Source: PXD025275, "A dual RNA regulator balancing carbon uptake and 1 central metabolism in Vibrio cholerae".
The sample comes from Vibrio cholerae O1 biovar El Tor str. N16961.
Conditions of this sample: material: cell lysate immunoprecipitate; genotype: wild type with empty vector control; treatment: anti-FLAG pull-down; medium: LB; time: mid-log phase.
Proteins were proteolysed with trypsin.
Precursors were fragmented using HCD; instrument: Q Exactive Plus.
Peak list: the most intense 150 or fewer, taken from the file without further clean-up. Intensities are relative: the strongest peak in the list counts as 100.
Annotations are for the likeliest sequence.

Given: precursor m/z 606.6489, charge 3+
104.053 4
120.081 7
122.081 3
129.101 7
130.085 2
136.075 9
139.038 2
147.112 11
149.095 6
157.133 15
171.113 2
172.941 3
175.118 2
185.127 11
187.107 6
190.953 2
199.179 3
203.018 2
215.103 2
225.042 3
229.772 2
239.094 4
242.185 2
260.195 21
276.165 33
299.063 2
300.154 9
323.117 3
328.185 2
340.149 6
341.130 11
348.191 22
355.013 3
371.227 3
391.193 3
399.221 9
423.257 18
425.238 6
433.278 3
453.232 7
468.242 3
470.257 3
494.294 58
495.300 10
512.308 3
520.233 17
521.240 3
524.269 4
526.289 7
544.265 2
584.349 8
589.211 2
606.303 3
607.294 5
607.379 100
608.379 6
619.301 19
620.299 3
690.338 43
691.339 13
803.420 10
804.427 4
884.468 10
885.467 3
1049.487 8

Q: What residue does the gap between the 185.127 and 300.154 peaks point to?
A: The match is aspartate (D): gap 115.027, residue mass 115.027.

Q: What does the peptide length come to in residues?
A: Number of residues: 17.

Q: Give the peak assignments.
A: 175.12 (y1 +R), 276.17 (y2 +T), 391.19 (y3 +D), 520.23 (y4 +E), 619.30 (y5 +V), 690.34 (y6 +A), 803.42 (y7 +I), 1049.49 (y9 +DM), 185.13 (b2 +AL), 300.15 (b3 +D), 399.22 (b4 +V), 512.31 (b5 +L), 884.47 (b9), 494.29 (b5-18), 157.13 (a2), 371.23 (a4), 171.11 (internal AV), 187.11 (internal SV), 215.10 (internal DV), 328.19 (internal LDV), 104.05 (M immonium), 495.30 (b5-18 M+1), 521.24 (y4 M+1), 620.30 (y5 M+1), 691.34 (y6 M+1), 804.43 (y7 M+1), 885.47 (b9 M+1)

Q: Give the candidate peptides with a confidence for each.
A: ALDVLASVDMIAVEDTR (confident, 99%)

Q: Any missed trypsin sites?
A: Missed cleavages: none.

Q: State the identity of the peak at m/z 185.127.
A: At m/z 185.127 the ion is b2, which denotes the first 2 residues (AL), charge 1+.